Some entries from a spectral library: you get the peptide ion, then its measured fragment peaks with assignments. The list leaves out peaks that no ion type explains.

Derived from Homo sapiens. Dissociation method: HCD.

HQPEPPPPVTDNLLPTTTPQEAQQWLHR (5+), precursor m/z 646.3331
[110.072, 162] (imm H)
[169.134, 62] (int PV-CO)
[171.114, 119] (int PT-CO)
[173.129, 146] (int VT-CO)
[175.120, 262] (y1)
[181.098, 94] (int PT-H2O)
[197.130, 63] (int PV)
[199.109, 132] (int PT)
[201.124, 144] (int VT)
[217.083, 79] (int TD)
[226.120, 154] (int QP)
[227.104, 85] (int PE)
[230.078, 55] (int DN)
[248.116, 112] (b2-H2O)
[249.099, 317] (b2-NH3)
[266.126, 742] (b2)
[286.137, 68] (b5-H2O^2)
[294.184, 62] (int PPV)
[295.141, 183] (b5^2)
[312.180, 265] (y2)
[324.157, 179] (int PEP)
[331.127, 209] (int TDN)
[343.668, 207] (b6^2)
[355.163, 175] (int QPE)
[363.178, 68] (b3)
[383.193, 175] (b7-H2O^2)
[392.195, 177] (b7^2)
[401.205, 99] (int PTTT)
[413.206, 86] (int PVTD)
[425.265, 186] (y3)
[426.199, 57] (int PQEA)
[440.721, 110] (b8^2)
[444.208, 58] (int TDNL)
[474.212, 110] (b4-H2O)
[488.290, 111] (int PPPPV)
[490.254, 62] (b9^2)
[492.222, 999] (b4)
[527.247, 87] (int PVTDN)
[540.782, 60] (b10^2)
[572.248, 55] (b5-NH3)
[589.275, 704] (b5)
[611.345, 230] (y4)
[624.301, 134] (int PPVTDN)
[640.333, 71] (int PVTDNL)
[655.314, 99] (b12^2)
[686.332, 152] (b6)
[697.355, 75] (y11^2)
[697.858, 84] (y11^2 iso1)
[711.857, 161] (b13^2)
[722.374, 64] (y5-NH3)
[739.400, 189] (y5)
[747.878, 90] (y12^2)
[783.380, 90] (b7)
[838.423, 74] (y14-NH3^2)
[846.931, 359] (y14^2)
[850.437, 326] (y6-NH3)
[867.464, 137] (y6)
[938.499, 236] (y7)
[1067.544, 166] (y8)
[1195.605, 63] (y9)
[1292.656, 503] (y10)
Confidence: 99%

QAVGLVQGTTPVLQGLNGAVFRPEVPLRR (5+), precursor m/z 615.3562
[143.118, 99] (int AV-CO)
[169.134, 516] (int PV-CO)
[171.113, 68] (int AV)
[172.108, 72] (a2)
[175.120, 372] (y1)
[186.087, 62] (int QG)
[197.129, 434] (int PV)
[200.104, 105] (b2)
[228.135, 89] (int VQ)
[242.150, 107] (int LQ)
[270.183, 69] (int VGL)
[271.183, 87] (y4^2)
[282.145, 164] (b3-NH3)
[298.177, 61] (int TPV)
[299.173, 195] (b3)
[310.213, 136] (int PVL)
[320.717, 279] (y5^2)
[339.167, 221] (b4-NH3)
[451.268, 103] (b5-H2O)
[452.252, 187] (b5-NH3)
[466.279, 52] (y12^3)
[469.278, 225] (b5)
[504.293, 130] (y13^3)
[541.358, 57] (y4)
[541.988, 81] (y14^3)
[550.339, 102] (b6-H2O)
[551.324, 149] (b6-NH3)
[560.996, 511] (y15^3)
[568.348, 152] (b6)
[585.351, 114] (y9^2)
[603.682, 236] (y16^3)
[604.015, 346] (y16^3 iso1)
[634.886, 109] (y10^2)
[641.375, 547] (y17^3)
[670.402, 61] (y11^2)
[674.400, 157] (y18^3)
[678.394, 134] (b7-H2O)
[696.407, 65] (b7)
[698.913, 297] (y12^2)
[706.750, 999] (y19^3)
[735.423, 111] (b8-H2O)
[740.432, 164] (y20^3)
[747.429, 121] (y13-NH3^2)
[753.433, 61] (b8)
[755.935, 446] (y13^2)
[812.472, 132] (y14^2)
[832.478, 182] (y15-NH3^2)
[836.460, 73] (b9-H2O)
[840.989, 638] (y15^2)
[841.490, 745] (y15^2 iso1)
[866.516, 63] (y7)
[896.507, 198] (y16-NH3^2)
[905.018, 412] (y16^2)
[953.051, 121] (y17-NH3^2)
[961.561, 432] (y17^2)
[1011.103, 81] (y18^2)
[1059.621, 73] (y19^2)
Confidence: 99%

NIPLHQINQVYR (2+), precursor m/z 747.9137
[110.072, 714] (imm H)
[136.076, 39] (imm Y)
[175.120, 298] (y1)
[183.150, 155] (int IP-CO)
[200.141, 888] (a2)
[211.108, 42] (b2-NH3)
[211.145, 33] (int IP)
[228.135, 215] (b2)
[251.152, 158] (int LH)
[266.126, 268] (int HQ)
[320.176, 28] (y2-H2O)
[321.157, 44] (y2-NH3)
[325.189, 41] (b3)
[338.184, 184] (y2)
[348.205, 213] (int PLH)
[379.211, 52] (int LHQ)
[437.252, 107] (y3)
[476.262, 199] (int PLHQ)
[529.286, 119] (y8^2)
[565.311, 67] (y4)
[634.352, 112] (y10^2)
[662.325, 40] (y5-NH3)
[679.355, 575] (y5)
[792.441, 847] (y6)
[903.481, 199] (y7-NH3)
[920.499, 999] (y7)
[1057.555, 457] (y8)
[1267.698, 554] (y10)
Confidence: 99%

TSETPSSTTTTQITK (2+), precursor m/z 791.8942
[102.055, 149] (imm E)
[130.087, 27] (y1-NH3)
[147.114, 59] (y1)
[157.098, 41] (int PS-CO)
[161.092, 208] (a2)
[171.076, 289] (b2-H2O)
[171.114, 39] (int TP-CO)
[185.092, 212] (int PS)
[189.087, 501] (b2)
[199.072, 39] (int SE-H2O)
[199.109, 62] (int TP)
[203.103, 91] (int TT)
[213.087, 95] (int ET-H2O)
[217.082, 91] (int SE)
[231.098, 184] (int ET)
[248.160, 197] (y2)
[254.114, 26] (int PSS-H2O)
[272.123, 89] (int PSS)
[290.138, 48] (a3)
[300.119, 816] (b3-H2O)
[318.129, 713] (b3)
[373.171, 136] (int TPSS)
[391.184, 90] (a4)
[401.167, 261] (b4-H2O)
[419.177, 585] (b4)
[582.809, 999] (y11^2)
[585.253, 26] (b6-H2O)
[633.335, 336] (y12^2)
[691.396, 119] (y6)
[782.886, 221] (p-H2O^2)
[893.498, 207] (y8)
[980.525, 205] (y9)
[1067.555, 340] (y10)
[1146.604, 95] (y11-H2O)
[1265.658, 329] (y12)
Confidence: 99%

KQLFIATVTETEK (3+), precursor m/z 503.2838
[120.081, 232] (b2-H2O^2)
[129.102, 375] (y1-H2O)
[130.086, 110] (y1-NH3)
[145.097, 41] (int AT-CO)
[147.113, 178] (y1)
[155.082, 40] (int AT-H2O)
[173.093, 38] (int AT)
[173.128, 279] (int TV-CO)
[183.113, 66] (int TV-H2O)
[201.123, 95] (int TV)
[203.103, 68] (int TE-CO)
[213.087, 60] (int TE-H2O)
[214.155, 49] (int QL-CO)
[231.097, 167] (int TE)
[233.165, 132] (int LF-CO)
[239.150, 58] (b2-H2O)
[240.134, 179] (b2-NH3)
[242.150, 81] (int QL)
[257.161, 89] (b2)
[258.145, 124] (y2-H2O)
[261.160, 96] (int LF)
[276.156, 93] (y2)
[314.135, 87] (int TET-H2O)
[332.145, 47] (int TET)
[352.234, 72] (b3-H2O)
[353.217, 90] (b3-NH3)
[359.192, 42] (y3-H2O)
[370.245, 132] (b3)
[374.244, 38] (int LFI)
[377.203, 324] (y3)
[389.219, 148] (int QLF)
[430.721, 42] (y8-H2O^2)
[445.280, 26] (int LFIA)
[461.190, 43] (int TETE)
[488.236, 114] (y4-H2O)
[499.304, 80] (b4-H2O)
[500.288, 135] (b4-NH3)
[506.245, 167] (y4)
[517.313, 533] (b4)
[589.280, 95] (y5-H2O)
[602.402, 32] (a5)
[607.293, 999] (y5)
[612.388, 28] (b5-H2O)
[613.373, 79] (b5-NH3)
[630.398, 423] (b5)
[673.439, 27] (a6)
[688.354, 48] (y6-H2O)
[701.434, 133] (b6)
[706.362, 266] (y6)
[784.473, 129] (b7-H2O)
[789.401, 59] (y7-H2O)
[802.482, 62] (b7)
[807.409, 182] (y7)
[860.435, 193] (y8-H2O)
[878.451, 74] (y8)
Confidence: 99%